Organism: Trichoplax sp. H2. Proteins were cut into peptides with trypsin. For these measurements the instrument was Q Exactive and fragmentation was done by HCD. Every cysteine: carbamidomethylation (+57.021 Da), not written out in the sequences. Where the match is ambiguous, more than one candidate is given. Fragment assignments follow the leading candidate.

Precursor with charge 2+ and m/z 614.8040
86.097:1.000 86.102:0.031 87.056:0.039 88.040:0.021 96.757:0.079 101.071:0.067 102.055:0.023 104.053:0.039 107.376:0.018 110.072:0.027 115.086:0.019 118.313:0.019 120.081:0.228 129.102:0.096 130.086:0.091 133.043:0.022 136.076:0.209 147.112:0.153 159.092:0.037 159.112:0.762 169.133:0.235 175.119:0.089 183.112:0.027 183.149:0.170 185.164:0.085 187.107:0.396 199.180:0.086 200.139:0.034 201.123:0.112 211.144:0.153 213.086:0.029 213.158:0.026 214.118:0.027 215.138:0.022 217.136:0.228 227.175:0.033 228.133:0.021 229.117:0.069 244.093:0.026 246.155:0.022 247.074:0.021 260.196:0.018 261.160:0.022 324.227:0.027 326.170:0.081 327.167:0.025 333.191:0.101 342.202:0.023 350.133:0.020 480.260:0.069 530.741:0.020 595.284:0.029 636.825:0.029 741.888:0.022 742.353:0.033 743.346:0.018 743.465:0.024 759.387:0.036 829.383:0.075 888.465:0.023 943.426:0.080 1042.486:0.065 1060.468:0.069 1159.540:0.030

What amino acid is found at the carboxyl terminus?
Lysine, i.e. K.

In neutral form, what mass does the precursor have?
Neutral mass: 1227.593 Da; formula: (m/z − 1.00728) × 2.

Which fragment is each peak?
87.06: N immonium
88.04: D immonium
120.08: F immonium
129.10: y1-H2O
130.09: y1-NH3
147.11: y1
159.09: W immonium
159.11: a2
187.11: b2
333.19: y2
350.13: int. SFD
480.26: y3
595.28: y4
742.35: y5
829.38: y6
943.43: y7
1042.49: y8

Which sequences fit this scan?
SVVNSFDFWK
ID confidence: 99%

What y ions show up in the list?
y1, y2, y3, y4, y5, y6, y7 and y8.